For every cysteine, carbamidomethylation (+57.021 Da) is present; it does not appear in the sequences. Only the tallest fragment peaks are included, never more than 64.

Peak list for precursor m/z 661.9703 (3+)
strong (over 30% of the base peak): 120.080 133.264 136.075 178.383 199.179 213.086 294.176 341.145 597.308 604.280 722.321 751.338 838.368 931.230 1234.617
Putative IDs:
- ILQQYPDQCSFYM[Oxidation]FK: highly likely
Modified residues: oxidation on M13; Elemental formula: C91H130N20O26S2; Monoisotopic mass: 1982.8907 Da; Precursor error: -0.8 ppm; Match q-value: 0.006; From protein: Lipid droplet localized protein (ldp-1, Q9GZE9); Residues: 302-316
Annotation:
120.080  imm F
136.075  imm Y
199.179  a2
213.086  PD internal
294.176  y2
341.145  PDQ internal
604.280  y4
751.338  y5
838.368  y6

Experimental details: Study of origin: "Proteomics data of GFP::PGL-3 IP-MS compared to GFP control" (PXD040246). Origin (species): Caenorhabditis elegans. Experimental condition: material: embryos; treatment: heat stress (26 °C); extract: GFP-Trap immunoprecipitation. Protein digestion was performed with trypsin. Setup: Orbitrap Exploris 480, HCD.